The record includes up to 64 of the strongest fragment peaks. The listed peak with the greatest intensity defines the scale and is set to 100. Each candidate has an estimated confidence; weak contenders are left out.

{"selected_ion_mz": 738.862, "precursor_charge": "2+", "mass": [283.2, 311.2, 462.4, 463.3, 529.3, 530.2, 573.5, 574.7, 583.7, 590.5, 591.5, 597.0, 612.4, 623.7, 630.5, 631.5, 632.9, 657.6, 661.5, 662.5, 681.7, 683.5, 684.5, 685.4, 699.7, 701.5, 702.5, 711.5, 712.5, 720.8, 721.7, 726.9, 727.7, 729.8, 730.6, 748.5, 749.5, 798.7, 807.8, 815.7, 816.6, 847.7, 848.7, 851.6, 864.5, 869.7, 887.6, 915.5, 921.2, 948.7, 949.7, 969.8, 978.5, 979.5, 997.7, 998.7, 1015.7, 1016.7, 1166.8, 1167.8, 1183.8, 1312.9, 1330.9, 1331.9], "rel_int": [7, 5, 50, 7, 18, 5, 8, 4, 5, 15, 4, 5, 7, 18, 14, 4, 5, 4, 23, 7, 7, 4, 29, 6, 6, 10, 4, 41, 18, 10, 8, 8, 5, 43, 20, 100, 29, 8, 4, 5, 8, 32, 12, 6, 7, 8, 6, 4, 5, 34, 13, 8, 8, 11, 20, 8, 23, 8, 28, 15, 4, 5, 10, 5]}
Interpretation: YFW(diox)TVSAQPAFK (prob. 90%)
Molecular formula: C72H97N15O19
Theoretical neutral mass: 1475.7085 Da
Cleavages seen: 10 of 11
Neutral mass: 1475.709 Da
Residues whose order the peaks leave open: P9-A10
Annotated peaks: 311.2 is b2, 462.4 is y4, 463.3 is y4 isotope, 529.3 is b3, 530.2 is b3 isotope, 573.5 is y5-NH3, 590.5 is y5, 591.5 is y5 isotope, 612.4 is b4-H2O, 630.5 is b4, 631.5 is b4 isotope, 657.6 is y11++, 661.5 is y6, 662.5 is y6 isotope, 701.5 is a5, 711.5 is b5-H2O, 712.5 is b5-H2O isotope, 729.8 is parent-H2O++, 748.5 is y7, 749.5 is y7 isotope, 816.6 is b6, 847.7 is y8, 848.7 is y8 isotope, 869.7 is b7-H2O, 887.6 is b7, 948.7 is y9, 949.7 is y9 isotope, 997.7 is b8-H2O, 998.7 is b8-H2O isotope, 1015.7 is b8, 1016.7 is b8 isotope, 1166.8 is y10, 1167.8 is y10 isotope, 1183.8 is b10, 1312.9 is b11-H2O, 1330.9 is b11, 1331.9 is b11 isotope

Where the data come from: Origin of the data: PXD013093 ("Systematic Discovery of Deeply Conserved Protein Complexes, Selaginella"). The sample analysed here came from Selaginella moellendorffii. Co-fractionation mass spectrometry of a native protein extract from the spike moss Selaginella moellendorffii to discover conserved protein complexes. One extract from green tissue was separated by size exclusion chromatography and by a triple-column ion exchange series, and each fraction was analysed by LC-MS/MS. Sample conditions: run type: fraction series; material: green tissue; extract: native protein extract, size exclusion chromatography; fraction: SEC fraction 12. Digestion was done with trypsin. Acquisition was done on Orbitrap Fusion Lumos. Low-resolution MS/MS; allow 0.5 m/z on fragment masses.